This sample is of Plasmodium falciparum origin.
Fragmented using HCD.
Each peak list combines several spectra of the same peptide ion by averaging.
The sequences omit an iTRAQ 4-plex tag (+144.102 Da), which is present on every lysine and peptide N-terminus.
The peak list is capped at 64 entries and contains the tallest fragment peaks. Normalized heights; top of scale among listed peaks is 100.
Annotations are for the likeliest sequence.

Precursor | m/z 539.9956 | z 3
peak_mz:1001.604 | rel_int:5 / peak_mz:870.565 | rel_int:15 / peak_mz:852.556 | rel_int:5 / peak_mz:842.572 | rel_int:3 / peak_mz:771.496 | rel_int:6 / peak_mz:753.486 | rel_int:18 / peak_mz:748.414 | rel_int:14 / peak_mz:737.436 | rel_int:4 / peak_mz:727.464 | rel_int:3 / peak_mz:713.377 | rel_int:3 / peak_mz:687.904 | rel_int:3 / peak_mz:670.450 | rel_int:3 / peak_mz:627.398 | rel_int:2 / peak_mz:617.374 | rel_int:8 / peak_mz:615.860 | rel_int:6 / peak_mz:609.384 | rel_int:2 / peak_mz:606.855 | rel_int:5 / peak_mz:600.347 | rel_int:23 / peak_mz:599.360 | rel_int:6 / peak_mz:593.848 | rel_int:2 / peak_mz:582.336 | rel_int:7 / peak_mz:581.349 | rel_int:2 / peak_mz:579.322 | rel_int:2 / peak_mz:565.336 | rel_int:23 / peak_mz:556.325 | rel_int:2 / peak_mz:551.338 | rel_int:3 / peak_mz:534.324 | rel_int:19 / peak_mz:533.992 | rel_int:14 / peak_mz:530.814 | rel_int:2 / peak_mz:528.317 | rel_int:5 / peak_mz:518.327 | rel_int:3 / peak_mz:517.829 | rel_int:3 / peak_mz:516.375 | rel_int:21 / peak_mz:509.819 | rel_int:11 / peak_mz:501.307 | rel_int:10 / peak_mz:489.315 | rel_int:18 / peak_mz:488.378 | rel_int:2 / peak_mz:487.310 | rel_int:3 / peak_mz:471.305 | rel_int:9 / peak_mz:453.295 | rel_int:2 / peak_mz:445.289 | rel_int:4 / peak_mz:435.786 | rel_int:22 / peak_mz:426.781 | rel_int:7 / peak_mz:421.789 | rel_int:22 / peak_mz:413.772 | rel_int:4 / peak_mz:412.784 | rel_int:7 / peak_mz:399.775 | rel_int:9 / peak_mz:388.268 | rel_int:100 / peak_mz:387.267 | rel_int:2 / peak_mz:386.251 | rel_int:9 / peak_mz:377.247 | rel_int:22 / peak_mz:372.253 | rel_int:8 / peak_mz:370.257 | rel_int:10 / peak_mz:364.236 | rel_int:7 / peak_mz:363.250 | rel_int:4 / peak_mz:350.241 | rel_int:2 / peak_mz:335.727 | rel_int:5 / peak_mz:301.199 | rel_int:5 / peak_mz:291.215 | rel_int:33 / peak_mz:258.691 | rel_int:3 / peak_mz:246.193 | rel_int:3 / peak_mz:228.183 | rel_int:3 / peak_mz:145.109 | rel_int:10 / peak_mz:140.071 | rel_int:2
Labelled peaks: 291.215 = y1 +K, 388.268 = y2 +P, 489.315 = y3 +T, 617.374 = y4 +Q, 748.414 = y5 +M, 687.904 = y10²⁺, 516.375 = b2 +VK, 258.691 = b2²⁺, 670.450 = b4 +PG, 335.727 = b4²⁺, 771.496 = b5 +T, 386.251 = b5²⁺, 870.565 = b6 +V, 435.786 = b6²⁺, 1001.604 = b7 +M, 501.307 = b7²⁺, 565.336 = b8²⁺ +Q, 615.860 = b9²⁺ +T, 370.257 = y2-H2O, 471.305 = y3-H2O, 599.360 = y4-H2O, 600.347 = y4-NH3, 753.486 = b5-H2O, 377.247 = b5-H2O²⁺, 852.556 = b6-H2O, 426.781 = b6-H2O²⁺, 556.325 = b8-H2O²⁺, 606.855 = b9-H2O²⁺, 488.378 = a2, 842.572 = a6, 533.992 = precursor-H2O³⁺, 534.324 = precursor-NH3³⁺, 145.109 = tag ion
Putative peptide: VKPGTVMQTPK (prob. 99%)
Modified residues: only the fixed ones | Share of listed intensity explained: 76% | Bonds covered: 9 of 10